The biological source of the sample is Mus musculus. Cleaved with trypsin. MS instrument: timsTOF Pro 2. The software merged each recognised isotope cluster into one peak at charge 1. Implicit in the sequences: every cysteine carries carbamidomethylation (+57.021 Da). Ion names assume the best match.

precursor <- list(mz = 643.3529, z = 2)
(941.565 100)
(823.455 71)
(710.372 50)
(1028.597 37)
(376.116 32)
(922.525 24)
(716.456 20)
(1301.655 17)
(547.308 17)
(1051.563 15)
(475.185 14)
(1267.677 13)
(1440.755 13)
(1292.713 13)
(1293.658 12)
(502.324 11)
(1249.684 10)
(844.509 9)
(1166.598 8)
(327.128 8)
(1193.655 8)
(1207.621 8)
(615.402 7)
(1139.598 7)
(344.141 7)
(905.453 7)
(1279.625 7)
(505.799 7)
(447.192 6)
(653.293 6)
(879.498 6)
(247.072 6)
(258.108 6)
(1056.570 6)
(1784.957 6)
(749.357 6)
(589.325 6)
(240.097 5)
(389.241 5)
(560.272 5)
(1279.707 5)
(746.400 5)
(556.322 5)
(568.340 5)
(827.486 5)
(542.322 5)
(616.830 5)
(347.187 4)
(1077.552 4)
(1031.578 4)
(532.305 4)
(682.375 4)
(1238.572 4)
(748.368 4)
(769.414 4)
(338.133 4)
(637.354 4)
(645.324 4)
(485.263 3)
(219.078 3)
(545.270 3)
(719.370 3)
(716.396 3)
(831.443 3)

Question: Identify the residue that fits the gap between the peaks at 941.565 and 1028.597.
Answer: The spacing of 87.032 matches serine (S), whose residue mass is 87.032.

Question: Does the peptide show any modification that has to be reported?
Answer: No, nothing to report.

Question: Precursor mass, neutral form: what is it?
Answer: 1284.691 Da. Working: subtract the proton mass 1.00728 from the m/z, then multiply by 2.

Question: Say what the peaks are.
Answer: 389.241 -> y3, 502.324 -> y4, 615.402 -> y5, 716.456 -> y6, 844.509 -> y7, 941.565 -> y8, 1028.597 -> y9, 258.108 -> b2, 1139.598 -> b10, 827.486 -> y7-17, 505.799 -> y9-18^2, 240.097 -> b2-18, 327.128 -> b3-18, 653.293 -> b6-18, 682.375 -> internal-PQTLLE

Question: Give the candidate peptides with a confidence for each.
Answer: EQSPQTLLELK
Confidence: 99%
Next best: none